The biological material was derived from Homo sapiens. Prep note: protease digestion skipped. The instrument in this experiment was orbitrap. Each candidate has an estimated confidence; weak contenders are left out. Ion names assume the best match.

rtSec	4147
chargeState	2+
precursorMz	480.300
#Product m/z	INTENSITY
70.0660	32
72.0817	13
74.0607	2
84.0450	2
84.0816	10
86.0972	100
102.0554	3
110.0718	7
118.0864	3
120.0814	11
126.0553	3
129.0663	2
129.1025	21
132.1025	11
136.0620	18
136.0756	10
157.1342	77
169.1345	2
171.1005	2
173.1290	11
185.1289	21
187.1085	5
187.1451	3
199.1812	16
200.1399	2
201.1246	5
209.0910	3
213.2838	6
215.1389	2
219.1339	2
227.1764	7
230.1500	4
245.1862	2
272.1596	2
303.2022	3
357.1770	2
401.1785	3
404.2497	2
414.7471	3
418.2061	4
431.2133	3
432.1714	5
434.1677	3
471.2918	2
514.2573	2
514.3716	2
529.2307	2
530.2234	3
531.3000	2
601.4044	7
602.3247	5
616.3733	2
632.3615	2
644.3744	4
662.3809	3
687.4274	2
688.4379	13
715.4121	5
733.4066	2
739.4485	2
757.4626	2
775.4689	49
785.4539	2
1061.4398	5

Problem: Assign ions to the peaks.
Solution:
y1 +L: 132.1025
y2 +L: 245.1862
y4 +RI: 514.3716
y5 +S: 601.4044
y6 +S: 688.4379
y7 +S: 775.4689
b2 +AL: 185.1289
b3 +S: 272.1596
b6 +SSR: 602.3247
b7 +I: 715.4121
b8++ +L: 414.7471
y2-H2O: 227.1764
y7-H2O: 757.4626
a2: 157.1342
precursor-H2O++: 471.2918
internal LS-CO: 173.1290
internal LS: 201.1246
internal SSSR: 418.2061
imm L/I: 86.0972

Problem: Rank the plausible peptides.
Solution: ALSSSRILL (secure)